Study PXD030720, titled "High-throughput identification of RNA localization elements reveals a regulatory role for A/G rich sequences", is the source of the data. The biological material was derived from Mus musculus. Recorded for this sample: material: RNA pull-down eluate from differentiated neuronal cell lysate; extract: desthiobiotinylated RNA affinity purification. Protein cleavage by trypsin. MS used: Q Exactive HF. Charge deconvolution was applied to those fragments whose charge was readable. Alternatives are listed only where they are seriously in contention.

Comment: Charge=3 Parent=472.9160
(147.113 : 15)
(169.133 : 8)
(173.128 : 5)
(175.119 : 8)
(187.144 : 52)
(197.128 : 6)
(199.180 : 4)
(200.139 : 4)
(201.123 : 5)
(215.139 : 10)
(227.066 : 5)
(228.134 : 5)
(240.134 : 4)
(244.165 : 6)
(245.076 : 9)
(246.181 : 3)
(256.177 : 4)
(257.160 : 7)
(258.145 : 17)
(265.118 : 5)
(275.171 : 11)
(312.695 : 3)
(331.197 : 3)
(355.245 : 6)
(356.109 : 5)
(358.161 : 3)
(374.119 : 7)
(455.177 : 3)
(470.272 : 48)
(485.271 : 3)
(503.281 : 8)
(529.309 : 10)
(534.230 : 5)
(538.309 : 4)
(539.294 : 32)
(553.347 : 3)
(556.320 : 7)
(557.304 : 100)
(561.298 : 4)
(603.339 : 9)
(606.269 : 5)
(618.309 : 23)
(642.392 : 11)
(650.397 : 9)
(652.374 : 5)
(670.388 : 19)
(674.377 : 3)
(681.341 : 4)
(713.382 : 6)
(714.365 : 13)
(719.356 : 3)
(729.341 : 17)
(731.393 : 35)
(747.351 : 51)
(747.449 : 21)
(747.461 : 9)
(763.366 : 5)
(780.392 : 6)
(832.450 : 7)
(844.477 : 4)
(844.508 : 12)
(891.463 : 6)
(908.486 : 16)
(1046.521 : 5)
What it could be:
1. RVVDSIEDEVQK | 99%
Modifications: none; Chemical formula: C59H101N17O23; Calculated monoisotopic mass: 1415.7256 Da; Matched intensity: 58%; Bond coverage: 9 of 11; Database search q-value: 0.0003; Precursor neutral mass: 1415.726 Da; Stretches of unproven order: R1-V2, E9-V10
Explained peaks:
y1 147.11
internal SI-CO 173.13
internal VQ-CO 200.14
internal SI 201.12
internal ED-H2O 227.07
internal VQ 228.13
internal ED 245.08
b2 256.18
y2-H2O 257.16
y2-NH3 258.15
y2 275.17
b3 355.25
internal EDE-H2O 356.11
internal IED 358.16
internal EDE 374.12
b4 470.27
y4-H2O 485.27
y4 503.28
a5 529.31
b5-H2O 539.29
b5 557.30
y5 618.31
a6 642.39
b6-H2O 652.37
b6 670.39
y6-H2O 729.34
y6 747.35